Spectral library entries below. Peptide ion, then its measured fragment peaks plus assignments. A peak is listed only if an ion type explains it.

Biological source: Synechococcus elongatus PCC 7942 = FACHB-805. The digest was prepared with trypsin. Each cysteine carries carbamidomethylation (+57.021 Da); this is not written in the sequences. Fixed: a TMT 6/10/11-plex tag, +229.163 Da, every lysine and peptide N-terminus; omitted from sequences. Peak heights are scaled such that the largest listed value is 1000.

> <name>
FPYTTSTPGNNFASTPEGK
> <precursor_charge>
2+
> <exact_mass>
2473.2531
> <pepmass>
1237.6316
m/z (Th) | Relative intensity | ion
--- | --- | ---
230.170 | 1000 | whole tag
233.129 | 59 | int PY-CO
261.124 | 61 | int PY
269.125 | 35 | int PGN
349.244 | 333 | a1
362.171 | 52 | int PYT
376.276 | 105 | y1
377.239 | 669 | b1
383.168 | 45 | int PGNN
433.297 | 323 | y2
463.219 | 29 | int PYTT
474.292 | 66 | b2
530.236 | 45 | int PGNNF
562.340 | 31 | y3
601.273 | 25 | int PGNNFA
609.361 | 69 | a3
637.355 | 111 | b3
659.393 | 829 | y4
710.408 | 38 | a4
738.403 | 117 | b4
760.440 | 156 | y5
811.455 | 44 | a5
839.450 | 85 | b5
847.473 | 205 | y6
898.489 | 34 | a6
908.471 | 48 | b6-H2O
918.510 | 135 | y7
926.483 | 134 | b6
999.536 | 71 | a7
1009.520 | 63 | b7-H2O
1027.530 | 176 | b7
1065.579 | 79 | y8
1179.623 | 50 | y9
1295.653 | 36 | b10
1350.689 | 29 | y11
1409.696 | 34 | b11
1410.696 | 38 | b11 isotope
1430.716 | 38 | y12-NH3
1447.739 | 223 | y12
1448.742 | 241 | y12 isotope
1548.784 | 30 | y13
2098.028 | 30 | y18
ID confidence: near certain